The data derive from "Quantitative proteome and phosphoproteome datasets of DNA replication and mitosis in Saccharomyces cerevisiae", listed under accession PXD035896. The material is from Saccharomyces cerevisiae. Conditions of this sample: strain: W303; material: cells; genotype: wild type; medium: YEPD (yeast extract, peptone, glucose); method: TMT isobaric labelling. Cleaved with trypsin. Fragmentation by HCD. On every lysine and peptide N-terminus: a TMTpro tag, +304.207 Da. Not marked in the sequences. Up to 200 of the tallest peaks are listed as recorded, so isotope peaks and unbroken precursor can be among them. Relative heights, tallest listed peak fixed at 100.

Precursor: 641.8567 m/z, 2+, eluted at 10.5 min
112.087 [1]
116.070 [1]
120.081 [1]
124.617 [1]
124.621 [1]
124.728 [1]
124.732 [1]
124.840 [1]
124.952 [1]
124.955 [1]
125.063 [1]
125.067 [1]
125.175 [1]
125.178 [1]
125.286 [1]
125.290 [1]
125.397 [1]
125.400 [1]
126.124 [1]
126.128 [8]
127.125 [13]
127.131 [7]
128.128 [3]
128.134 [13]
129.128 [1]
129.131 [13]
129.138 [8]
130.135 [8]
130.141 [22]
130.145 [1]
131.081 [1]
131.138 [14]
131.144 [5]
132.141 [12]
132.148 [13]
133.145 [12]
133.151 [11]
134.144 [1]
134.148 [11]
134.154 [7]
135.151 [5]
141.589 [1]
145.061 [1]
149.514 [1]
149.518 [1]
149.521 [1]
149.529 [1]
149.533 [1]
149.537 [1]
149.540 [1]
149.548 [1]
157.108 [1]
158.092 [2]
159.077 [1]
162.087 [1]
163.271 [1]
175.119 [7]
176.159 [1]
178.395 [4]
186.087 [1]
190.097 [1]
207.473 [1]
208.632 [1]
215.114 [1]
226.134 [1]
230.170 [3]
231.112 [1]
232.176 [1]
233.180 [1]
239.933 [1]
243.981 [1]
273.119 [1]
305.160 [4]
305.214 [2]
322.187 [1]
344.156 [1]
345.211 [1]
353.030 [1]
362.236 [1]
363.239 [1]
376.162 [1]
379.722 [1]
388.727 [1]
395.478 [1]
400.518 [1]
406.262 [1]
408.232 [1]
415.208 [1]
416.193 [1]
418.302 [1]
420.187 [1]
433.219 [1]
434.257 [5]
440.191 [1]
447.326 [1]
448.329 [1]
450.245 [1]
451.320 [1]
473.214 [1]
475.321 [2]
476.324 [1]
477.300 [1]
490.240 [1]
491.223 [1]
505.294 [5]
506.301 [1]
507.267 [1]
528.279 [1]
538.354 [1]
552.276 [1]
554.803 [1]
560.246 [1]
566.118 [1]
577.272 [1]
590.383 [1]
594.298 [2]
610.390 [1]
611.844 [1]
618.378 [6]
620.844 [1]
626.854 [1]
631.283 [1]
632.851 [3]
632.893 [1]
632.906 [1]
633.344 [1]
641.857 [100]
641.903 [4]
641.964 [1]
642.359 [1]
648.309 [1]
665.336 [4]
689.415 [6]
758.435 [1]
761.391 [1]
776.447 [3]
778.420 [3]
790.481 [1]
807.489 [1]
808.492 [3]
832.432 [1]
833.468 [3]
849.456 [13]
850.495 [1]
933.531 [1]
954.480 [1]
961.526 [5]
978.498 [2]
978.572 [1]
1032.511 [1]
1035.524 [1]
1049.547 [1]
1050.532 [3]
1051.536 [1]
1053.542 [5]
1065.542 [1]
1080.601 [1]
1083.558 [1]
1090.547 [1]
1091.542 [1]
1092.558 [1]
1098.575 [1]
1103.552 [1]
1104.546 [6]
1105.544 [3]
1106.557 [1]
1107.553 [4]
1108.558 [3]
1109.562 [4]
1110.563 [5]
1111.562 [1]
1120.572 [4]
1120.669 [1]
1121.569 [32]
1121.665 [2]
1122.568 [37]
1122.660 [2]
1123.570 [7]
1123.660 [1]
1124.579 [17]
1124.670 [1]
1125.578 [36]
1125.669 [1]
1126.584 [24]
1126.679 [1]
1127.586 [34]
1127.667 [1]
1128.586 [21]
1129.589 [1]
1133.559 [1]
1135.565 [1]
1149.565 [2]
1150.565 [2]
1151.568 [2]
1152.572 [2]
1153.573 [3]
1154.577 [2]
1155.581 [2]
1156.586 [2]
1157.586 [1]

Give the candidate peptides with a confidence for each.
EALASGQFR (almost certain)

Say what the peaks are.
112.087 = imm. R-NH3; 120.081 = imm. F; 126.124 = reporter ion; 126.128 = reporter ion; 127.125 = reporter ion; 127.131 = reporter ion; 128.128 = reporter ion; 128.134 = reporter ion; 129.128 = reporter ion; 129.131 = reporter ion; 129.138 = reporter ion; 130.135 = reporter ion; 130.141 = reporter ion; 130.145 = reporter ion; 131.138 = reporter ion; 131.144 = reporter ion; 132.141 = reporter ion; 132.148 = reporter ion; 133.145 = reporter ion; 133.151 = reporter ion; 134.144 = reporter ion; 134.148 = reporter ion; 134.154 = reporter ion; 135.151 = reporter ion; 157.108 = y1-H2O; 158.092 = y1-NH3; 175.119 = y1; 273.119 = int. SGQ; 305.160 = y2-NH3; 305.214 = whole tag; 322.187 = y2; 344.156 = int. ASGQ; 406.262 = a1; 420.187 = int. SGQF; 433.219 = y3-NH3; 434.257 = b1; 450.245 = y3; 477.300 = a2; 490.240 = y4-NH3; 505.294 = b2; 506.301 = b2 13C; 507.267 = y4; 577.272 = y5-NH3; 590.383 = a3; 594.298 = y5; 618.378 = b3; 632.851 = prec-H2O++; 633.344 = prec-NH3++; 641.857 = prec++; 642.359 = prec++ 13C; 648.309 = y6-NH3; 665.336 = y6; 689.415 = b4; 758.435 = b5-H2O; 761.391 = y7-NH3; 776.447 = b5; 778.420 = y7; 832.432 = y8-NH3; 833.468 = b6; 849.456 = y8; 933.531 = a7; 961.526 = b7

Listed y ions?
y1, y2, y3, y4, y5, y6, y7 and y8.